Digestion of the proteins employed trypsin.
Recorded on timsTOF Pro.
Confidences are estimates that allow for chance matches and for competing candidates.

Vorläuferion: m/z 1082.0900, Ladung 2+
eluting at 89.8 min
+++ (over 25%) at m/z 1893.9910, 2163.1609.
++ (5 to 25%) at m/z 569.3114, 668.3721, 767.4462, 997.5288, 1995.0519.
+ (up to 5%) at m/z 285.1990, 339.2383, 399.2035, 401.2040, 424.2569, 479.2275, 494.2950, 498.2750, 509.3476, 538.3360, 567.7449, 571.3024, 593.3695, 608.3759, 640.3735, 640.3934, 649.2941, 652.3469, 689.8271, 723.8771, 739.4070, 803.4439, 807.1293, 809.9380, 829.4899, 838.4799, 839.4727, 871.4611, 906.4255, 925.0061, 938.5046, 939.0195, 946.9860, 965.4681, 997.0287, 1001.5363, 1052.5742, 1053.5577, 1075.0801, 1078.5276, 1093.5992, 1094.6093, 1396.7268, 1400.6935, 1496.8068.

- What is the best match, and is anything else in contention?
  {"AVVPGLMVATMYTVHVYALK": "near certain"}

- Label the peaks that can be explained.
  399.20: PGLM internal
424.26: b5
494.30: y4
498.28: PGLMV internal
569.31: PGLMVA internal
593.37: y5
668.37: b7
767.45: b8
829.49: y7
838.48: b9
938.50: y17-H2O++
997.03: y18++
1093.60: y9
1396.73: y12
1893.99: y17
2163.16: p

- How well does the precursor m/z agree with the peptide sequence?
  A theoretical m/z of 1082.0889 puts the error at +1.0 ppm.

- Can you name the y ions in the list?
  y4, y5, y7, y9, y12, y17 and y18.

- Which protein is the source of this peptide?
  Fibronectin (LOC106593628, A0ABM3D587, Salmo salar), residues 1882 to 1901; the same sequence is also encoded elsewhere (other genes: 3).

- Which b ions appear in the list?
  b5, b7, b8 and b9.